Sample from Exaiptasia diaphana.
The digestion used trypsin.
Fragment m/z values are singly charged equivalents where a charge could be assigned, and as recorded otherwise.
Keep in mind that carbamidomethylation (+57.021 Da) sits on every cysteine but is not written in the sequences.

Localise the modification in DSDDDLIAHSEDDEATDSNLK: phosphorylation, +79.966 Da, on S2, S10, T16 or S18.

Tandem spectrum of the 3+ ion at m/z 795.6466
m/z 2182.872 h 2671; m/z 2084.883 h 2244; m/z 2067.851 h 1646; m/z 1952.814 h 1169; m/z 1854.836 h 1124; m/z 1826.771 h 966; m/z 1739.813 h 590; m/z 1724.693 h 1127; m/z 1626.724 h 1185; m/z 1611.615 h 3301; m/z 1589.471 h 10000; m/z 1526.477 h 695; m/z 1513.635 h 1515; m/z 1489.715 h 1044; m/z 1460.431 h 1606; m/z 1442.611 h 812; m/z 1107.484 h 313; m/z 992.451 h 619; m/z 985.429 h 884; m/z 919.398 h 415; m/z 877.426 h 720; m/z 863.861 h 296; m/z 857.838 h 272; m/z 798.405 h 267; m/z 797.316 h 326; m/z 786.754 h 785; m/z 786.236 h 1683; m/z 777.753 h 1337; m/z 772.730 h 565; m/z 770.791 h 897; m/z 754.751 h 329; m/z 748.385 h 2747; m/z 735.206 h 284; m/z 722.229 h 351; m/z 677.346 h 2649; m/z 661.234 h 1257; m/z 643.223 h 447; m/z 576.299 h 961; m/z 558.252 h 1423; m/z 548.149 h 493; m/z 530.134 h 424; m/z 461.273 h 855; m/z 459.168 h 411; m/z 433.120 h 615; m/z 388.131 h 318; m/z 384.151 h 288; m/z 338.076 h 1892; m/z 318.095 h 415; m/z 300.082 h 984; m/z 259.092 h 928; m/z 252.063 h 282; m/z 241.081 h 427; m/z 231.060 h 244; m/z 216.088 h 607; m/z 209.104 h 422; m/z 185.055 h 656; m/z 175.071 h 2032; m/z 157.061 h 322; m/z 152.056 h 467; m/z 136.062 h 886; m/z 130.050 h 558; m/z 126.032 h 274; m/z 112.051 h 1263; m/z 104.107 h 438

The site is S10: DSDDDLIAHS(+79.97)EDDEATDSNLK. A fit to y6 at 677.346, y7 at 748.385 and y8 at 877.426 is obtained with S10 and not with T16. ion(s): y14 at 1611.615, y18 at 2067.851 and y19 at 2182.872 | fits: S10 | does not fit: S2. With the modification on S10 there is a fit to y5 at 576.299, y6 at 677.346 and y7 at 748.385; with it on S18 there is not.

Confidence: secure
Fragment matches:
m/z 175.071: a2
m/z 185.055: b2-H2O
m/z 209.104: int(AH)
m/z 231.060: int(DD)
m/z 300.082: b3-H2O
m/z 318.095: b3
m/z 433.120: b4
m/z 461.273: y4
m/z 530.134: b5-H2O
m/z 548.149: b5
m/z 576.299: y5
m/z 643.223: b6-H2O
m/z 661.234: b6
m/z 677.346: y6
m/z 748.385: y7
m/z 754.751: b13++
m/z 770.791: y13++
m/z 797.316: y14-H2O++
m/z 877.426: y8
m/z 919.398: y16++
m/z 985.429: y18-H3PO4++
m/z 992.451: y9
m/z 1107.484: y10
m/z 1442.611: y13-H3PO4
m/z 1513.635: y14-H3PO4
m/z 1611.615: y14
m/z 1626.724: y15-H3PO4
m/z 1724.693: y15
m/z 1739.813: y16-H3PO4
m/z 1854.836: y17-H3PO4
m/z 1952.814: y17
m/z 2067.851: y18
m/z 2084.883: y19-H3PO4
m/z 2182.872: y19